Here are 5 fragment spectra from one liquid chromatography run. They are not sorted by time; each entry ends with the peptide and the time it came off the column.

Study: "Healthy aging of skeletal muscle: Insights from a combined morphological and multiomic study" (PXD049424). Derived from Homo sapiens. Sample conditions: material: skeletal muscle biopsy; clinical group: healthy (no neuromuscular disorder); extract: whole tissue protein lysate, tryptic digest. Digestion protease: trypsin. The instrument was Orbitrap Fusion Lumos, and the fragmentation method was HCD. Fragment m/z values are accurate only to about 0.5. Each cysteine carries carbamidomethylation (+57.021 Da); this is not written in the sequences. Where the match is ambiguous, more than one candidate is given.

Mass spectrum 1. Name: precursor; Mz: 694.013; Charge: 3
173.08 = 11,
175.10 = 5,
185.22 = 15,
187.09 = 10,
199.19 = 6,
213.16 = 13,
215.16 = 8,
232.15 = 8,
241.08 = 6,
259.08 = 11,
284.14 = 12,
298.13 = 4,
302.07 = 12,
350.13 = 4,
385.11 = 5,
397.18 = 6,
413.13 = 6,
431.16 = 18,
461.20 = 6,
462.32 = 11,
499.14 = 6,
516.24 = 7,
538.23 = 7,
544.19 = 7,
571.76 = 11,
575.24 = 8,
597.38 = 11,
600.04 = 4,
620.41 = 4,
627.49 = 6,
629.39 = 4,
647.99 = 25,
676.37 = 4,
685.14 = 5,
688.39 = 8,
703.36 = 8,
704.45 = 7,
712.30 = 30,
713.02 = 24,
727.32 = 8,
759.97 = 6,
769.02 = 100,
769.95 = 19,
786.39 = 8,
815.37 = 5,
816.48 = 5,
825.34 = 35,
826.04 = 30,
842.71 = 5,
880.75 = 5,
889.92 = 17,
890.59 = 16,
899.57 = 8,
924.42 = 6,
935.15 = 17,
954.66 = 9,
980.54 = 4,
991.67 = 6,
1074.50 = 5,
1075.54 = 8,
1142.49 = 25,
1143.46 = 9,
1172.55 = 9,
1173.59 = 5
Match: GDEEIIETGRYEILTEGR
Confidence in the match: confident, 99%
Peak annotations:
173.08 = 11 [b2],
175.10 = 5 [y1],
185.22 = 15 [?],
187.09 = 10 [?],
199.19 = 6 [?],
213.16 = 13 [?],
215.16 = 8 [y2-NH3],
232.15 = 8 [y2],
241.08 = 6 [?],
259.08 = 11 [?],
284.14 = 12 [b3-H2O],
298.13 = 4 [?],
302.07 = 12 [b3],
350.13 = 4 [?],
385.11 = 5 [?],
397.18 = 6 [?],
413.13 = 6 [b4-H2O],
431.16 = 18 [b4],
461.20 = 6 [?],
462.32 = 11 [y4],
499.14 = 6 [?],
516.24 = 7 [?],
538.23 = 7 [?],
544.19 = 7 [b5],
571.76 = 11 [?],
575.24 = 8 [y5],
597.38 = 11 [y10++],
600.04 = 4 [?],
620.41 = 4 [?],
627.49 = 6 [?],
629.39 = 4 [?],
647.99 = 25 [y11++],
676.37 = 4 [?],
685.14 = 5 [?],
688.39 = 8 [y6],
703.36 = 8 [?],
704.45 = 7 [?],
712.30 = 30 [y12++],
713.02 = 24 [?],
727.32 = 8 [?],
759.97 = 6 [?],
769.02 = 100 [y13++],
769.95 = 19 [?],
786.39 = 8 [b7],
815.37 = 5 [?],
816.48 = 5 [?],
825.34 = 35 [y14++],
826.04 = 30 [?],
842.71 = 5 [?],
880.75 = 5 [?],
889.92 = 17 [y15++],
890.59 = 16 [?],
899.57 = 8 [?],
924.42 = 6 [?],
935.15 = 17 [?],
954.66 = 9 [y16++],
980.54 = 4 [y8],
991.67 = 6 [?],
1074.50 = 5 [?],
1075.54 = 8 [?],
1142.49 = 25 [?],
1143.46 = 9 [?],
1172.55 = 9 [?],
1173.59 = 5 [?]
RT: 53.7 min

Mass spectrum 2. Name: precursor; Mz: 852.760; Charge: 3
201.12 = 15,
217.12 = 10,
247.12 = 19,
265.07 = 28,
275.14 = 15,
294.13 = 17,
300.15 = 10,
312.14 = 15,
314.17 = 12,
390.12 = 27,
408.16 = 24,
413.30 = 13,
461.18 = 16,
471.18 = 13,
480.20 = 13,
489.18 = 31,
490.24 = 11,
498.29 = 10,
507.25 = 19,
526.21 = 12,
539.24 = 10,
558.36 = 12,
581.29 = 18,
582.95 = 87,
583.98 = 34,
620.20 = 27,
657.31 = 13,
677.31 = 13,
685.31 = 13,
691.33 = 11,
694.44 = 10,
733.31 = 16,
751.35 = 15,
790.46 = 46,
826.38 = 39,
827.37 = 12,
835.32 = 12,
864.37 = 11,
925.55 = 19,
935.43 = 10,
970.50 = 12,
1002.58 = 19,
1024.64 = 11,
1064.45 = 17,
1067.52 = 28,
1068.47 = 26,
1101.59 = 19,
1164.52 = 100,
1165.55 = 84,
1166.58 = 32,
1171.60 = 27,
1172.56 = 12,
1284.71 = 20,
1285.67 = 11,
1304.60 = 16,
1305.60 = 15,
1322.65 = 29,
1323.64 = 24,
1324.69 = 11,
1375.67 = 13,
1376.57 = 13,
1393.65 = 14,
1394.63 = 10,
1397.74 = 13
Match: EYDVMLLAEVAGTPPFEITWFK
Confidence in the match: confident, 99%
Peak annotations:
201.12 = 15 [?],
217.12 = 10 [?],
247.12 = 19 [?],
265.07 = 28 [a2],
275.14 = 15 [?],
294.13 = 17 [y2],
300.15 = 10 [?],
312.14 = 15 [?],
314.17 = 12 [?],
390.12 = 27 [b3-H2O],
408.16 = 24 [b3],
413.30 = 13 [?],
461.18 = 16 [?],
471.18 = 13 [?],
480.20 = 13 [y3],
489.18 = 31 [b4-H2O],
490.24 = 11 [b4-H2O 13C],
498.29 = 10 [?],
507.25 = 19 [b4],
526.21 = 12 [?],
539.24 = 10 [?],
558.36 = 12 [?],
581.29 = 18 [y4],
582.95 = 87 [y9++],
583.98 = 34 [?],
620.20 = 27 [b5-H2O],
657.31 = 13 [?],
677.31 = 13 [y5-NH3],
685.31 = 13 [?],
691.33 = 11 [?],
694.44 = 10 [y5],
733.31 = 16 [b6-H2O],
751.35 = 15 [b6],
790.46 = 46 [?],
826.38 = 39 [?],
827.37 = 12 [?],
835.32 = 12 [?],
864.37 = 11 [b7],
925.55 = 19 [?],
935.43 = 10 [b8],
970.50 = 12 [y7],
1002.58 = 19 [?],
1024.64 = 11 [?],
1064.45 = 17 [b9],
1067.52 = 28 [y8],
1068.47 = 26 [?],
1101.59 = 19 [?],
1164.52 = 100 [y9],
1165.55 = 84 [y9 13C],
1166.58 = 32 [?],
1171.60 = 27 [?],
1172.56 = 12 [?],
1284.71 = 20 [?],
1285.67 = 11 [?],
1304.60 = 16 [y11-H2O],
1305.60 = 15 [y11-H2O 13C],
1322.65 = 29 [y11],
1323.64 = 24 [y11 13C],
1324.69 = 11 [?],
1375.67 = 13 [?],
1376.57 = 13 [?],
1393.65 = 14 [y12],
1394.63 = 10 [y12 13C],
1397.74 = 13 [?]
RT: 118.3 min

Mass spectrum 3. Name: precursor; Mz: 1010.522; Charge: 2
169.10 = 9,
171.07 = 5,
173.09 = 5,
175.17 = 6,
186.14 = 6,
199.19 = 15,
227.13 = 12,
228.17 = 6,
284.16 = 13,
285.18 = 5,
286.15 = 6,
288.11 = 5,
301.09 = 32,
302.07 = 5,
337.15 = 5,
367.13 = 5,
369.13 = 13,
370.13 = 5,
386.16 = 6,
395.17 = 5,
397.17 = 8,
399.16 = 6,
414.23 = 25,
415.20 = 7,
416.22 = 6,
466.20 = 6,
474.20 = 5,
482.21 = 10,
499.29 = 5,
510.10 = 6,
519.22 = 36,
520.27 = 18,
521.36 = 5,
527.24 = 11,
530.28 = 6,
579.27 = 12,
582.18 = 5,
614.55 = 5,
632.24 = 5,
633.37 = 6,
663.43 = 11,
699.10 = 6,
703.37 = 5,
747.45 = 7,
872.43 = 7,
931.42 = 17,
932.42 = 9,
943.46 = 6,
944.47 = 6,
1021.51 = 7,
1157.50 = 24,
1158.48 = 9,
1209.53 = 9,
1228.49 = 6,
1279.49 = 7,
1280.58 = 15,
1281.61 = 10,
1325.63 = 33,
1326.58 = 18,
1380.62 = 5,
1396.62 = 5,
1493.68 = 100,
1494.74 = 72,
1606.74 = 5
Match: DGQLLPAPAPEPSCLWLR
Confidence in the match: confident, 99%
Peak annotations:
169.10 = 9 [?],
171.07 = 5 [?],
173.09 = 5 [b2],
175.17 = 6 [y1],
186.14 = 6 [?],
199.19 = 15 [?],
227.13 = 12 [?],
228.17 = 6 [?],
284.16 = 13 [b3-NH3],
285.18 = 5 [?],
286.15 = 6 [?],
288.11 = 5 [y2],
301.09 = 32 [b3],
302.07 = 5 [?],
337.15 = 5 [?],
367.13 = 5 [?],
369.13 = 13 [?],
370.13 = 5 [?],
386.16 = 6 [a4],
395.17 = 5 [?],
397.17 = 8 [b4-NH3],
399.16 = 6 [?],
414.23 = 25 [b4],
415.20 = 7 [b4 13C],
416.22 = 6 [?],
466.20 = 6 [?],
474.20 = 5 [y3],
482.21 = 10 [?],
499.29 = 5 [a5],
510.10 = 6 [b5-NH3],
519.22 = 36 [?],
520.27 = 18 [?],
521.36 = 5 [?],
527.24 = 11 [b5],
530.28 = 6 [?],
579.27 = 12 [y9++],
582.18 = 5 [?],
614.55 = 5 [?],
632.24 = 5 [?],
633.37 = 6 [?],
663.43 = 11 [y11++],
699.10 = 6 [?],
703.37 = 5 [?],
747.45 = 7 [?],
872.43 = 7 [?],
931.42 = 17 [y7],
932.42 = 9 [y7 13C],
943.46 = 6 [b10-NH3],
944.47 = 6 [?],
1021.51 = 7 [?],
1157.50 = 24 [y9],
1158.48 = 9 [y9 13C],
1209.53 = 9 [?],
1228.49 = 6 [y10],
1279.49 = 7 [?],
1280.58 = 15 [?],
1281.61 = 10 [?],
1325.63 = 33 [y11],
1326.58 = 18 [y11 13C],
1380.62 = 5 [?],
1396.62 = 5 [y12],
1493.68 = 100 [y13],
1494.74 = 72 [y13 13C],
1606.74 = 5 [y14]
RT: 83.3 min

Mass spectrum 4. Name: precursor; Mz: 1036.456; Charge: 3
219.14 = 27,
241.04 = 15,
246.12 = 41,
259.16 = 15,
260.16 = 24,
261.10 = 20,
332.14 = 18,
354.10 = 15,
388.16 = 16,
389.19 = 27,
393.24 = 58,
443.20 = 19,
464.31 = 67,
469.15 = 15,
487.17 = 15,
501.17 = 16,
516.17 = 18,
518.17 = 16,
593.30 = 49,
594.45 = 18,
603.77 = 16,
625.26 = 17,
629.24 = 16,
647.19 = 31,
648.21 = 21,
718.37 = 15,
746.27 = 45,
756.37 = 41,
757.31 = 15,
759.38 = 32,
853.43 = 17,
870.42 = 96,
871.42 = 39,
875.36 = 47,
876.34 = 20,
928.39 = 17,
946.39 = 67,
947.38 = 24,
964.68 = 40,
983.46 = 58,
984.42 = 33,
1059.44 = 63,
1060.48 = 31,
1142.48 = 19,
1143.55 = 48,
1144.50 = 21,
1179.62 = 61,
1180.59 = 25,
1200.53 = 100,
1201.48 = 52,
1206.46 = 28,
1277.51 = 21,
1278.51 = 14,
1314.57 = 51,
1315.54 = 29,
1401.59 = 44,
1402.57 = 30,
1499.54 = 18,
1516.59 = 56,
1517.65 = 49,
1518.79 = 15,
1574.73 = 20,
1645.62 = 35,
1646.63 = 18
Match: MKEEEVEALM[Oxidation]AGQEDSNGCINYEAFVK
Confidence in the match: confident, 99%
Peak annotations:
219.14 = 27 [?],
241.04 = 15 [?],
246.12 = 41 [y2],
259.16 = 15 [?],
260.16 = 24 [b2],
261.10 = 20 [?],
332.14 = 18 [?],
354.10 = 15 [?],
388.16 = 16 [?],
389.19 = 27 [b3],
393.24 = 58 [y3],
443.20 = 19 [?],
464.31 = 67 [y4],
469.15 = 15 [?],
487.17 = 15 [?],
501.17 = 16 [b4-NH3],
516.17 = 18 [?],
518.17 = 16 [b4],
593.30 = 49 [y5],
594.45 = 18 [y5 13C],
603.77 = 16 [b10++],
625.26 = 17 [?],
629.24 = 16 [b5-H2O],
647.19 = 31 [b5],
648.21 = 21 [?],
718.37 = 15 [?],
746.27 = 45 [b6],
756.37 = 41 [y6],
757.31 = 15 [y6 13C],
759.38 = 32 [?],
853.43 = 17 [?],
870.42 = 96 [y7],
871.42 = 39 [y7 13C],
875.36 = 47 [b7],
876.34 = 20 [b7 13C],
928.39 = 17 [b8-H2O],
946.39 = 67 [b8],
947.38 = 24 [b8 13C],
964.68 = 40 [?],
983.46 = 58 [y8],
984.42 = 33 [y8 13C],
1059.44 = 63 [b9],
1060.48 = 31 [b9 13C],
1142.48 = 19 [?],
1143.55 = 48 [y9],
1144.50 = 21 [y9 13C],
1179.62 = 61 [?],
1180.59 = 25 [?],
1200.53 = 100 [y10],
1201.48 = 52 [y10 13C],
1206.46 = 28 [b10],
1277.51 = 21 [b11],
1278.51 = 14 [b11 13C],
1314.57 = 51 [y11],
1315.54 = 29 [y11 13C],
1401.59 = 44 [y12],
1402.57 = 30 [y12 13C],
1499.54 = 18 [?],
1516.59 = 56 [y13],
1517.65 = 49 [y13 13C],
1518.79 = 15 [?],
1574.73 = 20 [?],
1645.62 = 35 [y14],
1646.63 = 18 [y14 13C]
RT: 58.2 min

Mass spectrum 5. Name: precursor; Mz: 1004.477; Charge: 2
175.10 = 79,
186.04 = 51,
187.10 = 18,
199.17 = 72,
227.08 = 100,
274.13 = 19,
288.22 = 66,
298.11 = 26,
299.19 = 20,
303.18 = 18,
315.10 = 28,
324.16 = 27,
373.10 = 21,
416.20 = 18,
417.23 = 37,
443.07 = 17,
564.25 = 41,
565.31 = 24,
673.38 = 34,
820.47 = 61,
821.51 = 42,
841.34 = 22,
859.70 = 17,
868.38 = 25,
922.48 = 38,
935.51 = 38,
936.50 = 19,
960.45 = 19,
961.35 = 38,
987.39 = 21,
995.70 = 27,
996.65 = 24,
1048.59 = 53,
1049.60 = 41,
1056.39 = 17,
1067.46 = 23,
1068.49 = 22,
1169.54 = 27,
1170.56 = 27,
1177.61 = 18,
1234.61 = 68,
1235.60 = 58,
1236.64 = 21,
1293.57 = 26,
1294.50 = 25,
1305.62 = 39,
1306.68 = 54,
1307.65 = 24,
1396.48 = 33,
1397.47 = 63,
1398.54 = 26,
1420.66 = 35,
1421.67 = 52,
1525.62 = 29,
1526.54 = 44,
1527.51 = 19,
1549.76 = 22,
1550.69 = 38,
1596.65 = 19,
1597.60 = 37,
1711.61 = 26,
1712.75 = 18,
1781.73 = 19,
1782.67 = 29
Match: SGEGQEDAGELDFSGLLKR
Confidence in the match: fairly confident, 90%
Peak annotations:
175.10 = 79 [y1],
186.04 = 51 [?],
187.10 = 18 [?],
199.17 = 72 [?],
227.08 = 100 [?],
274.13 = 19 [b3],
288.22 = 66 [?],
298.11 = 26 [?],
299.19 = 20 [?],
303.18 = 18 [y2],
315.10 = 28 [?],
324.16 = 27 [?],
373.10 = 21 [?],
416.20 = 18 [y3],
417.23 = 37 [?],
443.07 = 17 [?],
564.25 = 41 [?],
565.31 = 24 [?],
673.38 = 34 [y6],
820.47 = 61 [y7],
821.51 = 42 [?],
841.34 = 22 [?],
859.70 = 17 [?],
868.38 = 25 [y16++],
922.48 = 38 [?],
935.51 = 38 [y8],
936.50 = 19 [y8 13C],
960.45 = 19 [b10],
961.35 = 38 [y18++],
987.39 = 21 [?],
995.70 = 27 [precursor-H2O++],
996.65 = 24 [?],
1048.59 = 53 [y9],
1049.60 = 41 [y9 13C],
1056.39 = 17 [b11-NH3],
1067.46 = 23 [?],
1068.49 = 22 [?],
1169.54 = 27 [?],
1170.56 = 27 [?],
1177.61 = 18 [y10],
1234.61 = 68 [y11],
1235.60 = 58 [y11 13C],
1236.64 = 21 [?],
1293.57 = 26 [?],
1294.50 = 25 [?],
1305.62 = 39 [y12],
1306.68 = 54 [?],
1307.65 = 24 [?],
1396.48 = 33 [?],
1397.47 = 63 [?],
1398.54 = 26 [?],
1420.66 = 35 [y13],
1421.67 = 52 [?],
1525.62 = 29 [?],
1526.54 = 44 [?],
1527.51 = 19 [?],
1549.76 = 22 [y14],
1550.69 = 38 [?],
1596.65 = 19 [?],
1597.60 = 37 [?],
1711.61 = 26 [?],
1712.75 = 18 [?],
1781.73 = 19 [?],
1782.67 = 29 [?]
RT: 57.7 min